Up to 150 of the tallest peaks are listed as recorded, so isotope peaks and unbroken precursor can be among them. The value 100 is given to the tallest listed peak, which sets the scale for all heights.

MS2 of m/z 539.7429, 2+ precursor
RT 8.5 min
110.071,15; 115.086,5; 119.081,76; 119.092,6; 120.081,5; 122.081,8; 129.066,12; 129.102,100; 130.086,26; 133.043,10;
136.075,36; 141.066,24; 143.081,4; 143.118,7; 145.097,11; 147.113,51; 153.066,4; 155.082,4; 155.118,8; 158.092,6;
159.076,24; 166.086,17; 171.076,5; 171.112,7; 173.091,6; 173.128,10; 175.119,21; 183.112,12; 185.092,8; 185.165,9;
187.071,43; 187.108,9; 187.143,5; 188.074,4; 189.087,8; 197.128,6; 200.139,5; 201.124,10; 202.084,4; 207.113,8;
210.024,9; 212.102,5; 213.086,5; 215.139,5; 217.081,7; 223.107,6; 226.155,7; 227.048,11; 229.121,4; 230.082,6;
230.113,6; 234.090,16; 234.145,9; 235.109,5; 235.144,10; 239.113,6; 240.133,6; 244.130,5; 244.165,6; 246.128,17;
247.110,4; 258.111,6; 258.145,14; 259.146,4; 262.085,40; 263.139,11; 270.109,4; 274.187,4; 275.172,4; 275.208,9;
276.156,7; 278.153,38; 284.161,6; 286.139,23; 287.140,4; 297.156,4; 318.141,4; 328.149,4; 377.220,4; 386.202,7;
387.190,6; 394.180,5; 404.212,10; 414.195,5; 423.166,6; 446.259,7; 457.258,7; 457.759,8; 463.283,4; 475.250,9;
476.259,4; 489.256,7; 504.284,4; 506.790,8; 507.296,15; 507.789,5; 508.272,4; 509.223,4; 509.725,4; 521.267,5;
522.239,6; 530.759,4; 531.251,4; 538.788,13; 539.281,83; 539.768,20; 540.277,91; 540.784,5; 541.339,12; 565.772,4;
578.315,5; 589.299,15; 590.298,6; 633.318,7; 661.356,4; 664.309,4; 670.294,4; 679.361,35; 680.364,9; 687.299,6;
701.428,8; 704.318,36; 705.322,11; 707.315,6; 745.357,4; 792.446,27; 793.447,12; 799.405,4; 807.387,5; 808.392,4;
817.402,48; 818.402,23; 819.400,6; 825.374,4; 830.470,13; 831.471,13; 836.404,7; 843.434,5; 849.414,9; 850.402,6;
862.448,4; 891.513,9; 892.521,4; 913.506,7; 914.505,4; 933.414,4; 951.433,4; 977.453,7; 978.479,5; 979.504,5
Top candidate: TC(cam)LDNAQEK - possible; or TC(cam)INDAQEK - possible
Peak identities for the leading candidate:
* 129.102 = y1-H2O
* 130.086 = y1-NH3
* 133.043 = imm C(cam)
* 147.113 = y1
* 229.121 = y4-H2O++
* 234.090 = a2
* 258.145 = y2-H2O
* 259.146 = y2-H2O M+1
* 262.085 = b2
* 276.156 = y2
* 386.202 = y3-H2O
* 387.190 = y3-NH3
* 404.212 = y3
* 414.195 = internal-LDNA
* 475.250 = y4
* 589.299 = y5
* 590.298 = y5 M+1
* 687.299 = y6-NH3
* 704.318 = y6
* 705.322 = y6 M+1
* 799.405 = y7-H2O
* 817.402 = y7
* 818.402 = y7 M+1
* 819.400 = y7 M+2
* 977.453 = y8

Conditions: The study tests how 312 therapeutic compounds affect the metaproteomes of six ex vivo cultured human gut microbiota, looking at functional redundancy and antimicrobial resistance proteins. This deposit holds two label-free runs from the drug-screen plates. Conditions of this sample: organism: human gut metagenome; material: feces (ex vivo cultured gut microbiota). Protease used: trypsin. Instrument and fragmentation method: Orbitrap Exploris 480, HCD.